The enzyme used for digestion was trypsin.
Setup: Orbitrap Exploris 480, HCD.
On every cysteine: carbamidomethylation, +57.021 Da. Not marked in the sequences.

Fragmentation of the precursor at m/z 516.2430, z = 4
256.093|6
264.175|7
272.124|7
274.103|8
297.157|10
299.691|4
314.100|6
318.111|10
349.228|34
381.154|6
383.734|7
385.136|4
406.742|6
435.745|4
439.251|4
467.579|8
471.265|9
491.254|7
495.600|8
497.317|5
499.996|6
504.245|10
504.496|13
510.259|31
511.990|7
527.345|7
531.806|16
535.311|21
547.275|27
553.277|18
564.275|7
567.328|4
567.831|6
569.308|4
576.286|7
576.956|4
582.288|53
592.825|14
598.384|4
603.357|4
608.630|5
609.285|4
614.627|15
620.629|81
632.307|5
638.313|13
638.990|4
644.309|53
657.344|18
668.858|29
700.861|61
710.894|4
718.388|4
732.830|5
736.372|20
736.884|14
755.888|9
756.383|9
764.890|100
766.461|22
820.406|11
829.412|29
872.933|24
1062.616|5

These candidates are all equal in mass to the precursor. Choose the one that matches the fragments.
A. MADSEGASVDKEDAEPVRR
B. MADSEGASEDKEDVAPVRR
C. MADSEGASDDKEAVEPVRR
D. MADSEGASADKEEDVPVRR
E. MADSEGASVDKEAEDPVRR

(B)
Matched b and y ion counts: 16 for A, 23 for B, 16 for C, 17 for D and 16 for E.

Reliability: 99%
Annotated peaks: 256.09 -> internal ADS-18, 264.18 -> y4^2, 274.10 -> internal ADS, 299.69 -> y5^2, 318.11 -> b3, 349.23 -> y6^2, 406.74 -> y7^2, 467.58 -> y12^3, 471.27 -> y8^2, 491.25 -> y13^3, 510.26 -> y14^3, 511.99 -> parent-17^4, 527.35 -> y4, 535.31 -> y9^2, 553.28 -> y15^3, 582.29 -> y16^3, 592.83 -> y10^2, 598.38 -> y5, 620.63 -> y17^3, 644.31 -> y18^3, 657.34 -> y11^2, 700.86 -> y12^2, 736.37 -> y13^2, 755.89 -> y14-18^2, 756.38 -> y14-17^2, 764.89 -> y14^2, 820.41 -> y15-18^2, 829.41 -> y15^2, 872.93 -> y16^2